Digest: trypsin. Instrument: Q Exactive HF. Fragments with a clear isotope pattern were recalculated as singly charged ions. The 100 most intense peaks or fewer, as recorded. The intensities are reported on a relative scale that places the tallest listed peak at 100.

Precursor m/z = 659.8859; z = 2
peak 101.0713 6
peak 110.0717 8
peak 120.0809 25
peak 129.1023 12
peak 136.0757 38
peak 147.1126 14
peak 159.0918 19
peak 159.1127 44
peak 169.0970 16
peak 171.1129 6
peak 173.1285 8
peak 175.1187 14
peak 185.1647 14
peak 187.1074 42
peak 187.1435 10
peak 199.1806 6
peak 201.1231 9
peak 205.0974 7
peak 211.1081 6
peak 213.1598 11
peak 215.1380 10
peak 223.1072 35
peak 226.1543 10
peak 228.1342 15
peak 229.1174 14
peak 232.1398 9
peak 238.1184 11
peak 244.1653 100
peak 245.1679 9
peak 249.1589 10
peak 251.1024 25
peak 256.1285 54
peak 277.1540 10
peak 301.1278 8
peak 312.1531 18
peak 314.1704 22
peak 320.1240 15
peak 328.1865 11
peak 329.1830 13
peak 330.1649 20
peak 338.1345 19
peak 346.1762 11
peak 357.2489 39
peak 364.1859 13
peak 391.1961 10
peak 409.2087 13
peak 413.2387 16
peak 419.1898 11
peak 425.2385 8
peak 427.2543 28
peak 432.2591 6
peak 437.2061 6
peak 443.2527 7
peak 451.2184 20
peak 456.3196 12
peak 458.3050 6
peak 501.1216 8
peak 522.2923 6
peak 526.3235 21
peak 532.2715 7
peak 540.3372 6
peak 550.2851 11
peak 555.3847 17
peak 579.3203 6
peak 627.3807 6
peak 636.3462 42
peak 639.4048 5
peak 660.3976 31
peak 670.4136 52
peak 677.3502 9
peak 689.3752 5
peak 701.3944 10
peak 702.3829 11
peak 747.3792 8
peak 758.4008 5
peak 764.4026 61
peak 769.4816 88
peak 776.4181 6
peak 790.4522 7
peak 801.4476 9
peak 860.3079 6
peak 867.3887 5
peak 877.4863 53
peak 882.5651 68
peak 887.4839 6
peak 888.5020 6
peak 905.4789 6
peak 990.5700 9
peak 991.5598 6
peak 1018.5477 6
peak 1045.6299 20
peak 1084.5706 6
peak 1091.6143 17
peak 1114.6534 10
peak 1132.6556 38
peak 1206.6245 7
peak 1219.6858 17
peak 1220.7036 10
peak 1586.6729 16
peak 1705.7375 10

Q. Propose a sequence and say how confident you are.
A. VSSYLVDVVLPK
Confidence: 0.99

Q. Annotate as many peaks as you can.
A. 147.11 [y1], 244.17 [y2], 357.25 [y3], 456.32 [y4], 555.38 [y5], 670.41 [y6], 769.48 [y7], 882.57 [y8], 1045.63 [y9], 1132.66 [y10], 1219.69 [y11], 187.11 [b2], 437.21 [b4], 550.29 [b5], 129.10 [y1-H2O], 226.15 [y2-H2O], 1114.65 [y10-H2O], 169.10 [b2-H2O], 256.13 [b3-H2O], 419.19 [b4-H2O], 532.27 [b5-H2O], 159.11 [a2], 409.21 [a4], 522.29 [a5], 185.16 [int LV-CO], 213.16 [int LV], 223.11 [int SY-CO], 249.16 [int YL-CO], 251.10 [int SY], 277.15 [int YL], 314.17 [int VDV], 320.12 [int SSY-H2O], 328.19 [int LVD], 338.13 [int SSY], 346.18 [int SYL-H2O], 364.19 [int SYL], 413.24 [int VDVV], 427.25 [int LVDV], 451.22 [int SSYL], 136.08 [Y immonium], 245.17 [y2 isotope]

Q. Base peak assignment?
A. m/z 244.1653 is identified as y2, representing the last 2 residues (PK), charge 1+.

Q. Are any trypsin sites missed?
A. No missed sites.